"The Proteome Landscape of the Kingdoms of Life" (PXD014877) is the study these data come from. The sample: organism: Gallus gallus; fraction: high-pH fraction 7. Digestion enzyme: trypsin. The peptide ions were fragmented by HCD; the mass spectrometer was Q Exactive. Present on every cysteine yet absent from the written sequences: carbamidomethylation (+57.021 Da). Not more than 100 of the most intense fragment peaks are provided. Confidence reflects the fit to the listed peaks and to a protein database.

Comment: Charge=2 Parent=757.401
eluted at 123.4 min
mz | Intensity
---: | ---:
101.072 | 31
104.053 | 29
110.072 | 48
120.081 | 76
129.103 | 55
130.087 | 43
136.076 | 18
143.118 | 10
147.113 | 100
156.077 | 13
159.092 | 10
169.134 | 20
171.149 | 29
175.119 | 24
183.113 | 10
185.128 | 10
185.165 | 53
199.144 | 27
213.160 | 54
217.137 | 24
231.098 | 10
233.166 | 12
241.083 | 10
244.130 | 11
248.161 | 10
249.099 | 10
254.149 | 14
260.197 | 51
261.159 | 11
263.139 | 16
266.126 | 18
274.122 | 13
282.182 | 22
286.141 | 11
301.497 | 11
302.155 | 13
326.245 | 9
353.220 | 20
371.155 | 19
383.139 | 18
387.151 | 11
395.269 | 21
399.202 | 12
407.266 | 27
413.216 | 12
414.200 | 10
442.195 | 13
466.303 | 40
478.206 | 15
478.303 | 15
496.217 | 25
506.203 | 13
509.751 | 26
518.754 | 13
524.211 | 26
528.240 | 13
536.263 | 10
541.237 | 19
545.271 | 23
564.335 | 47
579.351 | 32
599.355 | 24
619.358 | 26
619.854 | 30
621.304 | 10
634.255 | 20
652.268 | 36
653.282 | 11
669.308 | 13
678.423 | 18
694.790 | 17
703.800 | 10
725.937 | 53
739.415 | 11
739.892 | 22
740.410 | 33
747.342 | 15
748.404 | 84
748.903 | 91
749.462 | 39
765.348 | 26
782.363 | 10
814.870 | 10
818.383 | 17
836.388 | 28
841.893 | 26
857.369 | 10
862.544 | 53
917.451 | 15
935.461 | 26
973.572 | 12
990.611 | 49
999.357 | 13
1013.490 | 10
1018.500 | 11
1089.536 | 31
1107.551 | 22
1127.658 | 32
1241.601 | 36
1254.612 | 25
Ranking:
1) EEQHQLAVTAFLK, firm
PTMs: none
Formula: C68H108N18O21
Calculated mass: 1512.7936 Da
Share of listed intensity explained: 59%
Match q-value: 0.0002
Protein's organism: Gallus gallus
Annotation: immonium Q 101.07; immonium H 110.07; immonium F 120.08; y1-H2O 129.10; y1-NH3 130.09; y1 147.11; internal LA 185.13; a2 231.10; internal FL-CO 233.17; b2-H2O 241.08; y2 260.20; internal FL 261.16; internal QH 266.13; b3 387.15; y3 407.27; y4 478.30; a4 496.22; b4-H2O 506.20; b9-H2O++ 509.75; b9++ 518.75; b4 524.21; b10-H2O++ 545.27; y10++ 564.34; y5 579.35; y11-H2O++ 619.36; y11-NH3++ 619.85; b5-H2O 634.26; b5 652.27; y6 678.42; b6-H2O 747.34; parent-H2O++ 748.40; parent-H2O++ iso1 748.90; y7 749.46; b6 765.35; b7-H2O 818.38; b7 836.39; y8 862.54; b8-H2O 917.45; b8 935.46; y9-NH3 973.57; y9 990.61; b9-H2O 1018.50; b10-H2O 1089.54; b10 1107.55; y10 1127.66; b11 1254.61